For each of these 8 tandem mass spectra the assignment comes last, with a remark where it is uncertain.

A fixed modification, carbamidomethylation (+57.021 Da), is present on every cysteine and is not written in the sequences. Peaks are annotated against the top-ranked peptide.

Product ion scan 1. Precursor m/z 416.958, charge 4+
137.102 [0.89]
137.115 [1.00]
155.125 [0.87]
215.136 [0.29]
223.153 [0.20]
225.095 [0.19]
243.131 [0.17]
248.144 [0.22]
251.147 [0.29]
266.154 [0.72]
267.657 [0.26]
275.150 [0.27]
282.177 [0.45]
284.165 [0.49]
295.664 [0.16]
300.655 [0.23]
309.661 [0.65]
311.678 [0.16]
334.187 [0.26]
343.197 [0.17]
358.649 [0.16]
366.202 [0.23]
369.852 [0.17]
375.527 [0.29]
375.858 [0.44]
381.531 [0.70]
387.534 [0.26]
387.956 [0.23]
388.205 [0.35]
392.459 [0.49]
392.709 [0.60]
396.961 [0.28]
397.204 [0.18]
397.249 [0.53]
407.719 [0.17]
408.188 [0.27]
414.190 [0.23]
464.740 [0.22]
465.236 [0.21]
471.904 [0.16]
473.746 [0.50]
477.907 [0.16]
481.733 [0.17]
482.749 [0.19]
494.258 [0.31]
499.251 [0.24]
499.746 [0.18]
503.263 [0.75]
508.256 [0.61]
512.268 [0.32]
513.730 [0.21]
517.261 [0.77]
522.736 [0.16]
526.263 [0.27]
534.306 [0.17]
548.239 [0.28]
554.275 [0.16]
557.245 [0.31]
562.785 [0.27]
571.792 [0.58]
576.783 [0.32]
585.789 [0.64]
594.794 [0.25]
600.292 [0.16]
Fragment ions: [(137.115, "y1-18"), (155.125, "y1"), (266.154, "y2-18"), (267.657, "y4^2"), (275.150, "b4^2"), (284.165, "y2"), (309.661, "b5-98^2"), (358.649, "b5^2"), (366.202, "b6-98^2"), (392.459, "p-98^4"), (392.709, "p-98^4 iso1"), (397.249, "y3"), (473.746, "b8-98^2"), (513.730, "b8-18^2"), (517.261, "b9-98^2"), (522.736, "b8^2"), (534.306, "y4"), (548.239, "internal R(+10.01)S(+79.97)LT"), (557.245, "b9-18^2"), (585.789, "b10-98^2")]
Proposed peptides: {"ESR(+10.01)R(+10.01)S(+79.97)LTNSHLEK(+8.01)": 0.90}
Calculated mass: 1663.8037 Da; Observed mass: 1663.803 Da

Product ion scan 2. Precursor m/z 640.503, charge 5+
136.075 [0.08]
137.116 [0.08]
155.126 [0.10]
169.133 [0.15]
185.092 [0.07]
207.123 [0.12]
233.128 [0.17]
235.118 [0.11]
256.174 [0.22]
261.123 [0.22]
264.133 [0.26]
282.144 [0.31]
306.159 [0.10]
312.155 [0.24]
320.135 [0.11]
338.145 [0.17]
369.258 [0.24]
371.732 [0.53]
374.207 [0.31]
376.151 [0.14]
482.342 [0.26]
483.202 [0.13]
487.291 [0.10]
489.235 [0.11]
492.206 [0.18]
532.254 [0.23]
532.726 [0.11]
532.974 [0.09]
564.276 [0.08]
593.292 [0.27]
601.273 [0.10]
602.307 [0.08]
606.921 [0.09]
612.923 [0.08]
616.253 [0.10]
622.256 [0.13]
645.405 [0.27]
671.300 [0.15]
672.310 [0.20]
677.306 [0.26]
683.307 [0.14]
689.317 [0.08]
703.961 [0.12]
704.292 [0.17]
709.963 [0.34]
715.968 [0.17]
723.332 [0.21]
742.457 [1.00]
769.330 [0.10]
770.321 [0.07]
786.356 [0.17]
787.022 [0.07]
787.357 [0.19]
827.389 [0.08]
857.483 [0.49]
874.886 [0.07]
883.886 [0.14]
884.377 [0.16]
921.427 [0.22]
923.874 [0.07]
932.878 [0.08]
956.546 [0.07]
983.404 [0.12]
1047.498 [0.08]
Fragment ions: none made
Proposed peptides: not identified
Observed mass: 3197.479 Da

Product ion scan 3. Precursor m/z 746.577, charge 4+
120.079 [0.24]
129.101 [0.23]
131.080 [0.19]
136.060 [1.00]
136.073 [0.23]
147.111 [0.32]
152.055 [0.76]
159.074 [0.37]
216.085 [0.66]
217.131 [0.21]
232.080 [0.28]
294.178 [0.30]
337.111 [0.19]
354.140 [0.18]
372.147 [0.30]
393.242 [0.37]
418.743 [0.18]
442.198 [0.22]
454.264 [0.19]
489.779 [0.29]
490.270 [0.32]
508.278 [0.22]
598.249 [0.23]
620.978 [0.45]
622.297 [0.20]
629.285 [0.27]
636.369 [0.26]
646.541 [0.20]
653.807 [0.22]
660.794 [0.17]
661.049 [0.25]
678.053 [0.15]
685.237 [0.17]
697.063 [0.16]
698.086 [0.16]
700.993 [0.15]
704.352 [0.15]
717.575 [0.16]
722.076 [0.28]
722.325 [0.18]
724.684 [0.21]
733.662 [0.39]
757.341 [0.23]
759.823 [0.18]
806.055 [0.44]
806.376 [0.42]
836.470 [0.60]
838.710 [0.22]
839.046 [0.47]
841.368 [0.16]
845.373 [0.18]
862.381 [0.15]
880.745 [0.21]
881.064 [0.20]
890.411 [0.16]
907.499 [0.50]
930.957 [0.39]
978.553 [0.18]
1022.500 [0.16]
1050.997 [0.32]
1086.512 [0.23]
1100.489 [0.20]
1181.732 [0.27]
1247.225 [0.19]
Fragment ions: [(120.079, "immonium F"), (129.101, "y1-18"), (131.080, "a2"), (147.111, "y1"), (159.074, "b2"), (294.178, "y2"), (372.147, "b5-98"), (393.242, "y3"), (418.743, "y7^2"), (454.264, "y8^2"), (489.779, "y9^2"), (490.270, "y4-18"), (508.278, "y4"), (620.978, "y17^3"), (636.369, "y5"), (704.352, "y13^2"), (722.076, "p-98^4"), (722.325, "p-98^4 iso1"), (733.662, "y20^3"), (757.341, "y21^3"), (806.376, "y22^3"), (836.470, "y7"), (838.710, "y23^3"), (839.046, "y23^3 iso1"), (907.499, "y8"), (930.957, "y17^2"), (978.553, "y9"), (1022.500, "y19-98^2"), (1050.997, "y20-98^2"), (1086.512, "y21-98^2")]
Proposed peptides: {"TGSGS(+79.97)PFAGNS(+79.97)PAREGEQDAASLKDVFK": 0.85, "TGS(+79.97)GSPFAGNS(+79.97)PAREGEQDAASLKDVFK": 0.15}
The peaks do not settle the modification site.
Calculated mass: 2982.2798 Da; Observed mass: 2982.279 Da

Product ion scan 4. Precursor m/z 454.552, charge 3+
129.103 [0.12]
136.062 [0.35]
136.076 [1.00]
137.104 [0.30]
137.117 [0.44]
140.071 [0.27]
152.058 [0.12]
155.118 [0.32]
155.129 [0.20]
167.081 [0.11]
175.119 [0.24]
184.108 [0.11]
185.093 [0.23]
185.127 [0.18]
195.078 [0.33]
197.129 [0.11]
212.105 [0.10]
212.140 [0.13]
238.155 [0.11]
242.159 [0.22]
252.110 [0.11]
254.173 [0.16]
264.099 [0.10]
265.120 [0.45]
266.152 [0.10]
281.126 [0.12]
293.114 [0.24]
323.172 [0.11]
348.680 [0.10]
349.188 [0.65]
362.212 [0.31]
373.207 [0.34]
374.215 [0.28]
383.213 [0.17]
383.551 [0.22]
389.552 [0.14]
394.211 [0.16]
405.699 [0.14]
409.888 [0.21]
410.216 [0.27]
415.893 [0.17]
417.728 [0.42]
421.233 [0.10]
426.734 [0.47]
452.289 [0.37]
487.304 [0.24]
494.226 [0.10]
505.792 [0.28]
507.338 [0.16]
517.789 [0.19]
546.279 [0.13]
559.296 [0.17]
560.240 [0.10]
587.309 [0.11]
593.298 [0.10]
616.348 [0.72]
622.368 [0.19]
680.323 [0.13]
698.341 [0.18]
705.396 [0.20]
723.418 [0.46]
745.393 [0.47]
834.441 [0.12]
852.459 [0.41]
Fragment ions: [(137.117, "y1-18"), (155.129, "y1"), (212.105, "b2-18"), (242.159, "y2"), (254.173, "y4^2"), (362.212, "y6^2"), (417.728, "y7-18^2"), (426.734, "y7^2"), (507.338, "y4"), (517.789, "y9-98^2"), (622.368, "y5"), (705.396, "y6-18"), (723.418, "y6"), (834.441, "y7-18"), (852.459, "y7")]
Proposed peptides: {"QTS(+79.97)IETDR(+10.01)VSK(+8.01)": 0.80, "QT(+79.97)SIETDR(+10.01)VSK(+8.01)": 0.15}
The peaks do not settle the modification site.
Observed mass: 1360.634 Da

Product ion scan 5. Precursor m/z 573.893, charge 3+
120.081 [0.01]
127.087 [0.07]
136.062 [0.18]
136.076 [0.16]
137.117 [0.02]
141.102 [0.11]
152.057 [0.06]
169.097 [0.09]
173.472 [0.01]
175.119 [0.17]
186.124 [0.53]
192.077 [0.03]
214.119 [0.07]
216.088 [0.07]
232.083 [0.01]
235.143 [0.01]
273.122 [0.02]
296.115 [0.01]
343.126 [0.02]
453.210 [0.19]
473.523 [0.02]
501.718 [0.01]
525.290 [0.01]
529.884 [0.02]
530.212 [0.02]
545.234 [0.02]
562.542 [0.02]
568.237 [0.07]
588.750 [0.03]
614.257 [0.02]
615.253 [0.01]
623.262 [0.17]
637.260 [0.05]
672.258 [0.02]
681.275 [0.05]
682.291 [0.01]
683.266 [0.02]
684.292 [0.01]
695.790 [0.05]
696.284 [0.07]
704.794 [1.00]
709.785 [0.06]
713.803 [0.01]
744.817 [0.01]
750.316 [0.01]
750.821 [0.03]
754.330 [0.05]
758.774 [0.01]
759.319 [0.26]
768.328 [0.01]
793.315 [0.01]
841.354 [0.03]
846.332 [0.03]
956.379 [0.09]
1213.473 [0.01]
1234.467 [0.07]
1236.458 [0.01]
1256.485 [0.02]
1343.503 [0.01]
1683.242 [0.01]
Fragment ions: [(136.076, "immonium Y"), (175.119, "y1"), (186.124, "a2"), (214.119, "b2"), (273.122, "y2-17"), (453.210, "y3"), (501.718, "y7^2"), (545.234, "y8^2"), (568.237, "y4"), (588.750, "y9^2"), (623.262, "y10-98^2"), (683.266, "y5"), (704.794, "y11-98^2"), (754.330, "y12-98^2"), (846.332, "y6"), (1343.503, "y10")]
Proposed peptides: {"NVYS(+79.97)SSRYDDYDR": 0.95, "NVYSS(+79.97)SRYDDYDR": 0.05}
The peaks do not settle the modification site.
Calculated mass: 1718.6574 Da; Observed mass: 1718.657 Da

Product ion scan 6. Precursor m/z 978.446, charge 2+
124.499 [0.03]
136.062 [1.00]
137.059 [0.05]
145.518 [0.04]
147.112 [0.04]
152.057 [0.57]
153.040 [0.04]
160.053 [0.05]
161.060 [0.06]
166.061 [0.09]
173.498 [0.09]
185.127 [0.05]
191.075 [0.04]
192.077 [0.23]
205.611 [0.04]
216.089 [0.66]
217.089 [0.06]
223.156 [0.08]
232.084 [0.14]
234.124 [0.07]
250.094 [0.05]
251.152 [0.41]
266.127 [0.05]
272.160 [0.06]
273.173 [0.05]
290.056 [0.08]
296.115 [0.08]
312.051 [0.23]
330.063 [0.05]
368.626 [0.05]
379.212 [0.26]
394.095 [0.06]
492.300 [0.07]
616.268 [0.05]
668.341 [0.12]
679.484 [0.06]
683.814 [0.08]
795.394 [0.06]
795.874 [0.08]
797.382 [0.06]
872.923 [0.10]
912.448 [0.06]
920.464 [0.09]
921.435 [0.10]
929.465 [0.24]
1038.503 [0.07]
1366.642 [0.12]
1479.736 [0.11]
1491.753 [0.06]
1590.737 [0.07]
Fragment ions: [(185.127, "y1"), (223.156, "a2"), (251.152, "b2"), (272.160, "y2"), (379.212, "b3"), (492.300, "b4"), (668.341, "y6"), (683.814, "y13-98^2"), (797.382, "y7"), (872.923, "y16-98^2"), (929.465, "p-98^2"), (1366.642, "y13-98"), (1479.736, "y14-98")]
Proposed peptides: {"LHQLSGS(+79.97)DQLESTAHSR(+10.01)": 0.70, "LHQLS(+79.97)GSDQLESTAHSR(+10.01)": 0.25}
The peaks do not settle the modification site.
Observed mass: 1954.877 Da

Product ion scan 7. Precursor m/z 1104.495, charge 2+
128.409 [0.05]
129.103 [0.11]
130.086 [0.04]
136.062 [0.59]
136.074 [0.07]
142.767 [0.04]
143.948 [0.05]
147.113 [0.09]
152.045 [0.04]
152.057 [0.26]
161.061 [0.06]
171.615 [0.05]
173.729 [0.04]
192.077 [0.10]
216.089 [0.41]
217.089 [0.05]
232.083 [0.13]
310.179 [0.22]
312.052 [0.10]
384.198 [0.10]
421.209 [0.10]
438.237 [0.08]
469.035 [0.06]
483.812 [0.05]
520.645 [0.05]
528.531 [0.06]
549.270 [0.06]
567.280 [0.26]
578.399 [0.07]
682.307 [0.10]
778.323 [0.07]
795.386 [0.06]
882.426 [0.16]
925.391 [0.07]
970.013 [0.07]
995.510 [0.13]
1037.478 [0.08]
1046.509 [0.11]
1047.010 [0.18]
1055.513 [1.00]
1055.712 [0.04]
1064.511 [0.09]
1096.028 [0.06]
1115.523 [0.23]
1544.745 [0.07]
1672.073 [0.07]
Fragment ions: none made
Proposed peptides: no confident match
Observed mass: 2206.975 Da

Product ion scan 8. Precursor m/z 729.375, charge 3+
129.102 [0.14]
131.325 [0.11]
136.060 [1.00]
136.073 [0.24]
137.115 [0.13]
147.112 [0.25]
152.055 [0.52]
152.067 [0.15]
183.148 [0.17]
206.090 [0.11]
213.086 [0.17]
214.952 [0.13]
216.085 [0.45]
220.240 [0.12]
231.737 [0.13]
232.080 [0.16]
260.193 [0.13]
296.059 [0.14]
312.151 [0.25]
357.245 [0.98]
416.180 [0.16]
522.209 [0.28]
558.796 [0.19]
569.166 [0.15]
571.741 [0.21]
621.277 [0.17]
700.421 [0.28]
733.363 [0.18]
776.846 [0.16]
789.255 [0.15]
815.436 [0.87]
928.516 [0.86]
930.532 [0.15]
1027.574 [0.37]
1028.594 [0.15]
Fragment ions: none made
Proposed peptides: unidentified
Observed mass: 2185.103 Da

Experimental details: The sample comes from Homo sapiens. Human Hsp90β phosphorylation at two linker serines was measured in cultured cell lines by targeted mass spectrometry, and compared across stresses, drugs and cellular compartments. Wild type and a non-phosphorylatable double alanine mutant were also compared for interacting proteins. The measurements were made on Orbitrap Fusion.